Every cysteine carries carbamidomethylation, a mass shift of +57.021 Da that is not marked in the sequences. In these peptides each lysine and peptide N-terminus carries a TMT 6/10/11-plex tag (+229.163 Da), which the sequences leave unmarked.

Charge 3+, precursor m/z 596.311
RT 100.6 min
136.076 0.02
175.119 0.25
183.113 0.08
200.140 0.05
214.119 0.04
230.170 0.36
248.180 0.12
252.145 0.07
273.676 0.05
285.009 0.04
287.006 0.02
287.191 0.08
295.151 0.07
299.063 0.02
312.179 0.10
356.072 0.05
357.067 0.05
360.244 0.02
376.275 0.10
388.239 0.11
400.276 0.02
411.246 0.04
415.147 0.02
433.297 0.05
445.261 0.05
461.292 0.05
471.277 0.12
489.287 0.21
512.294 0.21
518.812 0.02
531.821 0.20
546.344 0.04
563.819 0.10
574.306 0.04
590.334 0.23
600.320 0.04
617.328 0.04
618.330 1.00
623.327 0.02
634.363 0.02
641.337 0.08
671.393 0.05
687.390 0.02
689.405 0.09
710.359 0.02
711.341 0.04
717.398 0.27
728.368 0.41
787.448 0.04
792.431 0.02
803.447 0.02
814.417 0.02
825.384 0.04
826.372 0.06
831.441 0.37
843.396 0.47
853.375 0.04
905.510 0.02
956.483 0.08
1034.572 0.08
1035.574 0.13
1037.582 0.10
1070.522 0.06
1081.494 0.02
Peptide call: GTTEVNIDSETVHR [99%]
PTMs: only the fixed ones | Monoisotopic mass: 1785.9060 Da | Share of listed intensity explained: 73% | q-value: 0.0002 | Neutral mass: 1785.911 Da | Stretches of unproven order: none
Interpreted peaks:
136.076 0.02 <n/a>
175.119 0.25 <y1>
183.113 0.08 <n/a>
200.140 0.05 <n/a>
214.119 0.04 <internal VN>
230.170 0.36 <whole tag>
248.180 0.12 <n/a>
252.145 0.07 <n/a>
273.676 0.05 <n/a>
285.009 0.04 <n/a>
287.006 0.02 <n/a>
287.191 0.08 <b1>
295.151 0.07 <y2-NH3>
299.063 0.02 <n/a>
312.179 0.10 <y2>
356.072 0.05 <n/a>
357.067 0.05 <n/a>
360.244 0.02 <a2>
376.275 0.10 <n/a>
388.239 0.11 <b2>
400.276 0.02 <n/a>
411.246 0.04 <y3>
415.147 0.02 <n/a>
433.297 0.05 <n/a>
445.261 0.05 <n/a>
461.292 0.05 <a3>
471.277 0.12 <b3-H2O>
489.287 0.21 <b3>
512.294 0.21 <y4>
518.812 0.02 <n/a>
531.821 0.20 <n/a>
546.344 0.04 <n/a>
563.819 0.10 <n/a>
574.306 0.04 <n/a>
590.334 0.23 <a4>
600.320 0.04 <b4-H2O>
617.328 0.04 <n/a>
618.330 1.00 <b4>
623.327 0.02 <y5-H2O>
634.363 0.02 <n/a>
641.337 0.08 <y5>
671.393 0.05 <n/a>
687.390 0.02 <n/a>
689.405 0.09 <a5>
710.359 0.02 <y6-H2O>
711.341 0.04 <y6-NH3>
717.398 0.27 <b5>
728.368 0.41 <y6>
787.448 0.04 <n/a>
792.431 0.02 <n/a>
803.447 0.02 <a6>
814.417 0.02 <b6-NH3>
825.384 0.04 <y7-H2O>
826.372 0.06 <y7-NH3>
831.441 0.37 <b6>
843.396 0.47 <y7>
853.375 0.04 <n/a>
905.510 0.02 <n/a>
956.483 0.08 <y8>
1034.572 0.08 <n/a>
1035.574 0.13 <n/a>
1037.582 0.10 <n/a>
1070.522 0.06 <y9>
1081.494 0.02 <n/a>

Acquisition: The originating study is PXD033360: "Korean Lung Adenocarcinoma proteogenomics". Organism: Homo sapiens. The sample: material: lung tissue; clinical group: never-smoker lung adenocarcinoma without EGFR or ALK alteration; extract: tryptic peptides, high-pH reversed-phase fraction, global proteome; fraction: 10. Peptides were generated by digestion with trypsin. Instrument = Q Exactive; fragmentation = HCD.